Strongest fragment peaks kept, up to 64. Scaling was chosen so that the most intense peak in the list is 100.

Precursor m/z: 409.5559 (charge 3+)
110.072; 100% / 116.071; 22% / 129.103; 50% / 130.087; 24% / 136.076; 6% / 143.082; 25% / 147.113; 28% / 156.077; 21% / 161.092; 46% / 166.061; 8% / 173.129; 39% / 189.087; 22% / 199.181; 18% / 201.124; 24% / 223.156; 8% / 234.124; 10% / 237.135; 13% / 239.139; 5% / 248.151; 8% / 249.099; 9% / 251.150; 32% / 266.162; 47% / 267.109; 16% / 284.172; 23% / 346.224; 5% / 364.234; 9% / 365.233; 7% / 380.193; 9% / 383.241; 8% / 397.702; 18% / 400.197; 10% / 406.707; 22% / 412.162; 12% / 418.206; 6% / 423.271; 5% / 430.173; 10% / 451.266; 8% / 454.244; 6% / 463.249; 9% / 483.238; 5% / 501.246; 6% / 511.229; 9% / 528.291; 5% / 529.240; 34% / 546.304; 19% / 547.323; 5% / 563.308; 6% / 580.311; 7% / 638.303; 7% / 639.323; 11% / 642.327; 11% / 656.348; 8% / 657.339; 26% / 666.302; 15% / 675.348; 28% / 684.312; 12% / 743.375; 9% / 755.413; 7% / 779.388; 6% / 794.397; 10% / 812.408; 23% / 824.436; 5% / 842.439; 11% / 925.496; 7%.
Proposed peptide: TSLLHQ[+0.9840]YVHK
Posterior probability: 0.99
Chemical formula: C56H87N15O16 | Error: +0.3 ppm | From protein: Ras-related protein Rab-7b (RAB7B, Q96AH8) | Organism: Homo sapiens
Peaks accounted for: imm. H 110.072, y1-H2O 129.103, y2-H2O 266.162, a2 161.092, int(HQ[+0.9840]YV) 529.240, y1 147.113, y5 675.348, y1-NH3 130.087, y6 812.408, y2 284.172, y6++ 406.707, b2 189.087, y4 546.304, int(HQ[+0.9840]Y) 430.173, int(YVH) 400.197, y7++ 463.249, int(LLH) 364.234, int(LHQ[+0.9840]) 380.193, int(SLLH) 451.266, y3 383.241, y3-H2O 365.233, y7 925.496, y9++ 563.308, imm. Y 136.076, y4-H2O 528.291

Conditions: Organism(s): Homo sapiens. Peptides were produced with trypsin as the protease. Which fragmentation method? HCD.